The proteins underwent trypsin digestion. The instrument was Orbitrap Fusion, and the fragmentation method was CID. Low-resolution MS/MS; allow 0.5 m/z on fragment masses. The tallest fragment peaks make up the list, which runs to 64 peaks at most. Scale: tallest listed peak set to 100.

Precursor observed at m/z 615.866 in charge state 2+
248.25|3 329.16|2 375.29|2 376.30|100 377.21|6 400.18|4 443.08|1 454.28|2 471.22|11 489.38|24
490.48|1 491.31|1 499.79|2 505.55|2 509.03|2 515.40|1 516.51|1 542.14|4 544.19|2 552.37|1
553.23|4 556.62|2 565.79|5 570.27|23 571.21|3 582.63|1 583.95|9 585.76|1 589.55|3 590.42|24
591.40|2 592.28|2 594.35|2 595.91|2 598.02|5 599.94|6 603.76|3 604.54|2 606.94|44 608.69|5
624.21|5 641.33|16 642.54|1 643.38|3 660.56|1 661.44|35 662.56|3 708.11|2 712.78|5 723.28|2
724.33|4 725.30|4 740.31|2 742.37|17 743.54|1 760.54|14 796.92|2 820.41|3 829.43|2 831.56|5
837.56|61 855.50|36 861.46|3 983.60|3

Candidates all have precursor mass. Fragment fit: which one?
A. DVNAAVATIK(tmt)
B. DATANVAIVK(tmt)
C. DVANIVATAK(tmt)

Candidate A, DVNAAVATIK(tmt). b and y ions with a match: 14 for A, 3 for B and 5 for C.

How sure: 99%
Annotation:
m/z 376.30: y1+
m/z 606.94: prec-H2O++
m/z 855.50: b9+
m/z 661.44: y4+
m/z 489.38: y2+
m/z 590.42: y3+
m/z 570.27: b6+
m/z 742.37: b8+
m/z 641.33: b7+
m/z 760.54: y5+
m/z 471.22: b5+
m/z 377.21: y1+ 13C
m/z 624.21: b7-NH3+
m/z 831.56: y6+
m/z 553.23: b6-NH3+
m/z 400.18: b4+
m/z 724.33: b8-H2O+
m/z 571.21: b6+ 13C
m/z 662.56: y4+ 13C
m/z 643.38: y4-H2O+
m/z 591.40: y3+ 13C
m/z 490.48: y2+ 13C